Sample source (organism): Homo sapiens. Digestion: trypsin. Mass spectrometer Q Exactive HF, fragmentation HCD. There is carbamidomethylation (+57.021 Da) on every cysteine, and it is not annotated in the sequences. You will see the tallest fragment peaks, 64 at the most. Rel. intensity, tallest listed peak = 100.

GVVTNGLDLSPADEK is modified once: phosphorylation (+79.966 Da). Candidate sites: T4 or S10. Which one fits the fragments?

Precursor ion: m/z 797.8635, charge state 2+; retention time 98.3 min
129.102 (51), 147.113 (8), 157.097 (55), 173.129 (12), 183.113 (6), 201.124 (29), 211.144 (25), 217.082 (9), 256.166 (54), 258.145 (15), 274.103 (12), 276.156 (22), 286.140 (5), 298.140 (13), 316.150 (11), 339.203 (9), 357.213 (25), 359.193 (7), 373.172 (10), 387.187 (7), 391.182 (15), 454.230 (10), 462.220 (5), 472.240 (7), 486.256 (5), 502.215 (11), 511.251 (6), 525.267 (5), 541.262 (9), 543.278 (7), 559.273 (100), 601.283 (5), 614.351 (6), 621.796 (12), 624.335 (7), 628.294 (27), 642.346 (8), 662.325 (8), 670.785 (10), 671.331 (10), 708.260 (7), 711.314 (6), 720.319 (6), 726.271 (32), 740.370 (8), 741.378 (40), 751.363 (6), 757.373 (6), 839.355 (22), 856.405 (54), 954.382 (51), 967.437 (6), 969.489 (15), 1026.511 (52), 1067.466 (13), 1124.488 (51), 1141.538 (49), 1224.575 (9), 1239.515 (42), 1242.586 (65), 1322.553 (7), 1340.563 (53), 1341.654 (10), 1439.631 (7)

Ion evidence (y6+ at 726.271, y8+ at 954.382 and y10+ at 1124.488) fits S10, not T4. S10 carries the modification: GVVTNGLDLS(ph)PADEK.

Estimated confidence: 0.90
Fragment ions: 559.273: y5+ | 157.097: b2+ | 256.166: b3+ | 856.405: y8-H3PO4+ | 1026.511: y10-H3PO4+ | 954.382: y8+ | 129.102: a2+ | 1124.488: y10+ | 741.378: y7-H3PO4+ | 726.271: y6+ | 201.124: internal-VT | 628.294: y6-H3PO4+ | 357.213: b4+ | 276.156: y2+ | 839.355: y7+ | 969.489: y9-H3PO4+ | 391.182: y3+ | 258.145: y2-H2O+ | 1067.466: y9+ | 173.129: internal-VT-CO | 373.172: y3-H2O+ | 454.230: b5-NH3+ | 541.262: y5-H2O+ | 339.203: b4-H2O+ | 147.113: y1+ | 624.335: b7-NH3+ | 1322.553: y12-NH3+ | 708.260: y6-H2O+ | 711.314: y13-NH3++ | 511.251: b6-NH3+ | 183.113: internal-VT-H2O | 286.140: internal-GLD | 462.220: y4+